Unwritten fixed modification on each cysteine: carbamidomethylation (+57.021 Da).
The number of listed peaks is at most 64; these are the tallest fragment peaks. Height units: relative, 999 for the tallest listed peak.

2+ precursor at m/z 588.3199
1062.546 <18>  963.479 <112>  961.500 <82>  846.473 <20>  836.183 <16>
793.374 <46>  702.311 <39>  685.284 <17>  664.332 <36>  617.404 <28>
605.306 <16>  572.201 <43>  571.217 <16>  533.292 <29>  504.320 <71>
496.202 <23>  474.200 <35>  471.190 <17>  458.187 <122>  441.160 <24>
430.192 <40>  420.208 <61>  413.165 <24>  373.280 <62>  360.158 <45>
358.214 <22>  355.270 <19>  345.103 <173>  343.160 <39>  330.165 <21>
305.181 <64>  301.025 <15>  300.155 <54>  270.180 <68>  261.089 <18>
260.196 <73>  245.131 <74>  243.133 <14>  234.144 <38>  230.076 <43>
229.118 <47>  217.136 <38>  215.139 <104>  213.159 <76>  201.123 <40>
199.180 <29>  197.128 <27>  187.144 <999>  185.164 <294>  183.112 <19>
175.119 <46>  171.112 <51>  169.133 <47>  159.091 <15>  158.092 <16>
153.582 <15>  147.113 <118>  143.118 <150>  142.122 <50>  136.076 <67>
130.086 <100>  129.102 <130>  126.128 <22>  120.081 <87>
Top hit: IVGIEMLDASK (confidence 99%)
Modifications: none; Monoisotopic mass: 1174.6268 Da; Precursor error: -1.3 ppm; Bond coverage: 10 of 10; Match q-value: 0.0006; Observed mass: 1174.625 Da; Order not fixed by the main ion series: none
Peak annotations:
1062.546 <18> [y10]  963.479 <112> [y9]  961.500 <82> [n/a]  846.473 <20> [n/a]  836.183 <16> [n/a]
793.374 <46> [y7]  702.311 <39> [n/a]  685.284 <17> [n/a]  664.332 <36> [y6]  617.404 <28> [n/a]
605.306 <16> [n/a]  572.201 <43> [n/a]  571.217 <16> [n/a]  533.292 <29> [y5]  504.320 <71> [n/a]
496.202 <23> [n/a]  474.200 <35> [n/a]  471.190 <17> [n/a]  458.187 <122> [n/a]  441.160 <24> [n/a]
430.192 <40> [n/a]  420.208 <61> [y4]  413.165 <24> [n/a]  373.280 <62> [n/a]  360.158 <45> [internal-MLD]
358.214 <22> [n/a]  355.270 <19> [n/a]  345.103 <173> [n/a]  343.160 <39> [n/a]  330.165 <21> [n/a]
305.181 <64> [y3]  301.025 <15> [n/a]  300.155 <54> [internal-GIE]  270.180 <68> [b3]  261.089 <18> [n/a]
260.196 <73> [n/a]  245.131 <74> [n/a]  243.133 <14> [n/a]  234.144 <38> [y2]  230.076 <43> [n/a]
229.118 <47> [n/a]  217.136 <38> [n/a]  215.139 <104> [n/a]  213.159 <76> [b2]  201.123 <40> [n/a]
199.180 <29> [n/a]  197.128 <27> [n/a]  187.144 <999> [n/a]  185.164 <294> [a2]  183.112 <19> [n/a]
175.119 <46> [n/a]  171.112 <51> [n/a]  169.133 <47> [n/a]  159.091 <15> [n/a]  158.092 <16> [n/a]
153.582 <15> [n/a]  147.113 <118> [y1]  143.118 <150> [n/a]  142.122 <50> [n/a]  136.076 <67> [n/a]
130.086 <100> [y1-NH3]  129.102 <130> [y1-H2O]  126.128 <22> [n/a]  120.081 <87> [n/a]

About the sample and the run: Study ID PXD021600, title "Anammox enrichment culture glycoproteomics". The study's record names Candidatus Kuenenia stuttgartensis and Candidatus Brocadia sapporoensis. Bead-beating lysis, TCA precipitation, reduction/alkylation, trypsin digestion, HLB desalting, optional ZIC glycopeptide enrichment or in-gel digestion; nanoLC C18 on Q Exactive Plus, DDA top10 (MS2 17K or 140K resolution). Sample conditions: material: enrichment culture biomass. The protein sample was treated with trypsin for digestion. How were the ions fragmented? By HCD.